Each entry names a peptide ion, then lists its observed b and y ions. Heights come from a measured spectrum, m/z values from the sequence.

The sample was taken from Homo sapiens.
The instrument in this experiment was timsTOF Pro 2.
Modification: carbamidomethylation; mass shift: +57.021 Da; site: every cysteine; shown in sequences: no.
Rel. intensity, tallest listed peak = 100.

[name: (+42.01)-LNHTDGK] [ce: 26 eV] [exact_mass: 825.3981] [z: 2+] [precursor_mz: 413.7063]
# ProductMz,int,annotation
319.161,100,y3
407.204,82,b3
420.209,62,y4
508.251,70,b4
623.278,77,b5
680.300,82,b6

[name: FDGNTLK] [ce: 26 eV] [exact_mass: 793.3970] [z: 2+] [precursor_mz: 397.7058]
# ProductMz,int,annotation
260.197,54,y2
263.103,38,b2
320.124,51,b3
361.245,44,y3
475.287,24,y4
532.309,53,y5
535.215,44,b5
647.336,100,y6
648.299,8,b6

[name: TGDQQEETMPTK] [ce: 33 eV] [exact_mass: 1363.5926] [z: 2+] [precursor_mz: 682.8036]
# ProductMz,int,annotation
274.103,35,b3
345.213,100,y3
402.162,29,b4
476.254,11,y4
530.221,39,b5
577.301,11,y5
659.263,32,b6
706.344,76,y6
835.387,42,y7
889.353,25,b8

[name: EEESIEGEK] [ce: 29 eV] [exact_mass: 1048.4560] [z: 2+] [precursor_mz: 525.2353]
# ProductMz,int,annotation
259.092,76,b2
333.177,100,y3
462.219,50,y4
575.304,42,y5
662.336,80,y6
791.378,46,y7

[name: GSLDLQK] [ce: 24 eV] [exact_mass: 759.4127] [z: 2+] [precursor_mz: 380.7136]
# ProductMz,int,annotation
258.145,63,b3
275.171,56,y2
373.172,75,b4
388.255,37,y3
486.256,100,b5
503.282,62,y4
614.314,52,b6